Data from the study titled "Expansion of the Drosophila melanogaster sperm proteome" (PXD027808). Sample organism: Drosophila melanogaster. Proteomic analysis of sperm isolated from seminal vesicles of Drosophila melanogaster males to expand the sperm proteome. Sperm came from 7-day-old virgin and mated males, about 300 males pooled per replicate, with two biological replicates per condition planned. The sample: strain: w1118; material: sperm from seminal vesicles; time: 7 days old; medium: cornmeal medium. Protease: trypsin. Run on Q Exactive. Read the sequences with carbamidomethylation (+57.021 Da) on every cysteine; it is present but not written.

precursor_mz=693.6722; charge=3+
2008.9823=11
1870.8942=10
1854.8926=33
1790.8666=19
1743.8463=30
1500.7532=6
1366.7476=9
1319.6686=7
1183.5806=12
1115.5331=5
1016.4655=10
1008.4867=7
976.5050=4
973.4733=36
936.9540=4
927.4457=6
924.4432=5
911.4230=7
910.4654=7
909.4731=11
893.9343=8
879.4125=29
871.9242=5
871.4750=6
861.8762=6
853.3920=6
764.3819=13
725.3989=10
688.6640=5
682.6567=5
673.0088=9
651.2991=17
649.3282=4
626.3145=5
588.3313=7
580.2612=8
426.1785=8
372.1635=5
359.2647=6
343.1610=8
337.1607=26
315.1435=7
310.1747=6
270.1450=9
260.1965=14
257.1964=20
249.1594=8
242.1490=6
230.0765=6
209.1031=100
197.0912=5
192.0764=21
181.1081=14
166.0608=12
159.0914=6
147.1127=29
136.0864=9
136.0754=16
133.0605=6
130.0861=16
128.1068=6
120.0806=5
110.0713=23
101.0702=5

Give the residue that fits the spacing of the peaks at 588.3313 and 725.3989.
A gap of 137.0676 fits histidine (H), residue mass 137.0589.

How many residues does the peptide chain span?
Peptide length = 18 residues.

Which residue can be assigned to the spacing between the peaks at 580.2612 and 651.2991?
The gap comes to 71.0379. The residue that fits is alanine (A), residue mass 71.0371.

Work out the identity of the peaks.
- y1, 147.1127
- y2, 260.1965
- y3, 359.2647
- y5, 588.3313
- y6, 725.3989
- y8, 973.4733
- y15(2+), 871.9242
- y16, 1870.8942
- b2, 209.1031
- b3, 337.1607
- b5, 580.2612
- b6, 651.2991
- b7, 764.3819
- b8, 879.4125
- y1-NH3, 130.0861
- y8-CH4SO, 909.4731
- y10-NH3, 1183.5806
- y16-NH3(2+), 927.4457
- a2, 181.1081
- internal ND, 230.0765
- internal GWA, 315.1435
- internal DQV, 343.1610
- internal QGW, 372.1635
- immonium Q, 101.0702
- immonium H, 110.0713
- immonium W, 159.0914

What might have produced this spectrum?
AHQGWALDQVTM(ox)HNDVLK
Reliability: 99%